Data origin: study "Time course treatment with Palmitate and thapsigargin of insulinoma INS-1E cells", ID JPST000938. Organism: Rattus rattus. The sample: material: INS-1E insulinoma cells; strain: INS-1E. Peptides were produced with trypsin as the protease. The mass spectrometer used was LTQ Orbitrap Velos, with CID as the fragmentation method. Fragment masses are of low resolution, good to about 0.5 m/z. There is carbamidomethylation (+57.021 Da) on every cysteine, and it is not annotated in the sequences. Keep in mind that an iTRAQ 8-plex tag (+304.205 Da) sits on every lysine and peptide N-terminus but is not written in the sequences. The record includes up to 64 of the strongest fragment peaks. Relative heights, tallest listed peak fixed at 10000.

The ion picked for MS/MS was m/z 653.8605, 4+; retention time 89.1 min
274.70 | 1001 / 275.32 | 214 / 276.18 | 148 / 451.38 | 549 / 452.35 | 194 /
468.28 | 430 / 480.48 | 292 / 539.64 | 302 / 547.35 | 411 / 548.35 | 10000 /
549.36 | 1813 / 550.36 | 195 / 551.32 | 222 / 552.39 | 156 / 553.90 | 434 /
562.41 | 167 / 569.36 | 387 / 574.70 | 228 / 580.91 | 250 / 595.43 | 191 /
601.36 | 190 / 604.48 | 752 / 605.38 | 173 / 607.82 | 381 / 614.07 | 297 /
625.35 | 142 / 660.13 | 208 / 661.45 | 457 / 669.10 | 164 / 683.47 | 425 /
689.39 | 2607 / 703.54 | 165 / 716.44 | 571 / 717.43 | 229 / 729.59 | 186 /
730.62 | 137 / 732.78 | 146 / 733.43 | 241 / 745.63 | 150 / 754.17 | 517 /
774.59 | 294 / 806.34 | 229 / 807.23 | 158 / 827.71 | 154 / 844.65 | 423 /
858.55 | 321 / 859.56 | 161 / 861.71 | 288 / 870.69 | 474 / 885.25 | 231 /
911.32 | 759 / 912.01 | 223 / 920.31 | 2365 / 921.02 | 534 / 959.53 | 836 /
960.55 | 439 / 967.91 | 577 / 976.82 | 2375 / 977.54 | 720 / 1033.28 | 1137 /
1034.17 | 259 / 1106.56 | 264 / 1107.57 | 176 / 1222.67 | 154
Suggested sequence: YTFQDFTEQFQVLLPK
Probability: 99%
Monoisotopic mass: 2611.4147 Da
Backbone bonds with an ion: 12 of 15
Source protein: Unconventional myosin-IXb (Myo9b, Q63358)
Position in protein: 894-909
Neutral mass: 2611.413 Da
Order not fixed by the main ion series: T7-F10
Fragment annotation:
- 451.38: y1
- 548.35: y2
- 274.70: y2²⁺
- 661.45: y3
- 774.59: y4
- 754.17: y10²⁺
- 885.25: y12²⁺
- 468.28: b1
- 569.36: b2
- 716.44: b3
- 959.53: b5
- 1106.56: b6
- 806.34: b10²⁺
- 870.69: b11²⁺
- 920.31: b12²⁺
- 976.82: b13²⁺
- 1033.28: b14²⁺
- 551.32: b2-H2O
- 452.35: y1 13C
- 549.36: y2 13C
- 717.43: b3 13C
- 960.55: b5 13C
- 1107.57: b6 13C